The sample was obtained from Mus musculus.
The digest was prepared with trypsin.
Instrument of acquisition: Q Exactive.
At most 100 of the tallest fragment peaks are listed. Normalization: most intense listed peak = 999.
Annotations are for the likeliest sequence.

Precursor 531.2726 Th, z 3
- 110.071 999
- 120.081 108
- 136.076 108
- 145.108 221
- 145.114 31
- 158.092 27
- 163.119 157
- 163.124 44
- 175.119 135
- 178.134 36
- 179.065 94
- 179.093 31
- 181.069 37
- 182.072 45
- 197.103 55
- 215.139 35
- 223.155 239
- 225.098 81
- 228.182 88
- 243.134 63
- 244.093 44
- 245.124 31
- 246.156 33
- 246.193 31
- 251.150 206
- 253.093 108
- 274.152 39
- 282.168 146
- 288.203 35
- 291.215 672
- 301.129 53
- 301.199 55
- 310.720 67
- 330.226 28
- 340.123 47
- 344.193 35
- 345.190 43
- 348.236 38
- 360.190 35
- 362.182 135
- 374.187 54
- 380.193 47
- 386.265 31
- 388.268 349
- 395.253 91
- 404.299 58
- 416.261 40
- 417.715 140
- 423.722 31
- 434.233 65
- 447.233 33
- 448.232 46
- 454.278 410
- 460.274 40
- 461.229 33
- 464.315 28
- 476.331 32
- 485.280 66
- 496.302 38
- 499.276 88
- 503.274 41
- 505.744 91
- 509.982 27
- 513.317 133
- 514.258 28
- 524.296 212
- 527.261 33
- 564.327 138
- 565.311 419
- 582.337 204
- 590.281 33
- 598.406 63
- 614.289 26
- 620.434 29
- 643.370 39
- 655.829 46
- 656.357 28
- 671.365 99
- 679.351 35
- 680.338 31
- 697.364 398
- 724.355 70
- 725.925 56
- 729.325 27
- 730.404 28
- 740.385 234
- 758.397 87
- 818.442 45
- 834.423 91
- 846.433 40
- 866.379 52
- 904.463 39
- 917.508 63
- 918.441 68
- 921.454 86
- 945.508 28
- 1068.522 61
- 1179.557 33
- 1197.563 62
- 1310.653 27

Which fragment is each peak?
291.215 (y1 +K(itraq4)), 454.278 (y2 +Y), 582.337 (y3 +Q), 697.364 (y4 +D), 834.423 (y5 +H), 417.715 (y5++), 921.454 (y6 +S), 461.229 (y6++), 1068.522 (y7 +F), 1197.563 (y8 +E), 1310.653 (y9 +L), 655.829 (y9++), 282.168 (b1 +(itraq4)-H), 395.253 (b2 +L), 524.296 (b3 +E), 671.365 (b4 +F), 758.397 (b5 +S), 448.232 (b6++ +H), 505.744 (b7++ +D), 564.327 (y3-H2O), 565.311 (y3-NH3), 679.351 (y4-H2O), 680.338 (y4-NH3), 1179.557 (y8-H2O), 590.281 (y8-H2O++), 740.385 (b5-H2O), 496.302 (a3), 643.370 (a4), 730.404 (a5), 197.103 (internal SH-CO), 215.139 (internal LE-CO), 225.098 (internal SH), 243.134 (internal LE), 244.093 (internal DQ), 253.093 (internal HD), 340.123 (internal SHD), 110.071 (H immonium), 120.081 (F immonium), 136.076 (Y immonium), 145.108 (whole tag)

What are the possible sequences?
(itraq4)-HLEFSHDQYK(itraq4)
Match confidence: 99%

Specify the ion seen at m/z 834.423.
That's y5 at m/z 834.423, in other words the last 5 residues (HDQYK), charge 1+.

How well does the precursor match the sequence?
The mass error is -4.7 ppm, as the calculated m/z is 531.2751.

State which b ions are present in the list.
b1, b2, b3, b4, b5, b6 and b7.

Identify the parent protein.
N-acetylneuraminate-9-phosphate synthase (Nans, Q99J77), residues 87 to 96.